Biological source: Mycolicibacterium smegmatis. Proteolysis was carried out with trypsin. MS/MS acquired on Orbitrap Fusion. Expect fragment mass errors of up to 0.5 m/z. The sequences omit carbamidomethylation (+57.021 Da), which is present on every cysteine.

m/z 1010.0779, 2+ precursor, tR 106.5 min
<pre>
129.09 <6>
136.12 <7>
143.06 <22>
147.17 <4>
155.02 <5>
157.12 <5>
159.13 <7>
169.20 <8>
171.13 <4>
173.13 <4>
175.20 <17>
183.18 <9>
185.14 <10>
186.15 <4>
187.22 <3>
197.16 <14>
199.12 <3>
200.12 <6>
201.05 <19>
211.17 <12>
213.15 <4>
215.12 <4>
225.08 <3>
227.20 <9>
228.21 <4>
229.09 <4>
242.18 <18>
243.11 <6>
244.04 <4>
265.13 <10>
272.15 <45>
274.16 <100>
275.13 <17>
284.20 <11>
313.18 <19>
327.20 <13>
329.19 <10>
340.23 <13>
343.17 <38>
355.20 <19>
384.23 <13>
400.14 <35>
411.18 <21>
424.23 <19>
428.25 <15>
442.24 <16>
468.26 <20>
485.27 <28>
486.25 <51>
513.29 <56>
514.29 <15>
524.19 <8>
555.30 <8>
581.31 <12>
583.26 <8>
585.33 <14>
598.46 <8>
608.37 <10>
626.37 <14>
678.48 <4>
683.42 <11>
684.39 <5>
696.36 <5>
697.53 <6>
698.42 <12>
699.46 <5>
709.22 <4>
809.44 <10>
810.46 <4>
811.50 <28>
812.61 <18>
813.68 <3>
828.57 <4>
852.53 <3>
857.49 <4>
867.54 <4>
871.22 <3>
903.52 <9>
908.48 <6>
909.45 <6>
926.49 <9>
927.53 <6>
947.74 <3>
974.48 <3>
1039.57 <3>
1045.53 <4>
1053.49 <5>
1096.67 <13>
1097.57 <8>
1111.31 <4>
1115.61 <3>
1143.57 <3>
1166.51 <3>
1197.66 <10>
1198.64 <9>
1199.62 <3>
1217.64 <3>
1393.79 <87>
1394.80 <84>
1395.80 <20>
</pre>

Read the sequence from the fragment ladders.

The precursor is at m/z 1010.0779, its charge is 2+, and its neutral mass is 2018.141 Da.

y series from the C-terminal end, starting value H2O + H+ (19.018):
y1 175.20: +156.18 = R
y2 274.16: +98.96 = V
y4 486.25: +212.09 = a gap, perhaps D + P, or L/I + V
y5 585.33: +99.08 = V
y6 698.42: +113.09 = L/I
y7 811.50: +113.08 = L/I
y8 926.49: +114.99 = D
y9 1039.57: +113.08 = L/I
y10 1096.67: +57.10 = G
y11 1197.66: +100.99 = T
y13 1393.79: +196.13 = a gap, perhaps P + V
Subtract the last y ion from the whole peptide (MH+): 625.36 = a gap of unknown composition

Starting from a proton (1.007), the b series reads from the N-terminus:
b2 143.06: +142.05 = tentatively A + A
b3 272.15: +129.09 = E
b4 343.17: +71.02 = A
b6 513.29: +170.12 = a gap, perhaps A + V, or G + L/I
b7 626.37: +113.08 = L/I

From these steps alone: [142.05]EA[170.12]L[196.13]TGLDLLV[212.09]VR. L = Leu or Ile.

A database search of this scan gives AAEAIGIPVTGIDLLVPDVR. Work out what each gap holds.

The gap of 142.05 is AA, calculated 142.074.
The gap of 170.12 is IG, calculated 170.106.
The gap of 196.13 is PV, calculated 196.121.
The gap of 212.09 is PD, calculated 212.080.
Its calculated mass is 2018.141 Da, and the precursor gives 2018.141.

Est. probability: 98%
Annotated peaks: y2 = 274.16, y13 = 1393.79, y13 iso1 = 1394.80, b6 = 513.29, y4 = 486.25, b3 = 272.15, b4 = 343.17, a6 = 485.27, y7 = 811.50, b2 = 143.06, y4-H2O = 468.26, y7 iso1 = 812.61, y1 = 175.20, a5 = 428.25, b6 iso1 = 514.29, b7 = 626.37, y5 = 585.33, y10 = 1096.67, y6 = 698.42, b7-H2O = 608.37, y11 = 1197.66, y8 = 926.49, a7 = 598.46, y10 iso1 = 1097.57, y8-H2O = 908.48, y8 iso1 = 927.53, y13++ = 697.53, y6 iso1 = 699.46, y1-H2O = 157.12, y9 = 1039.57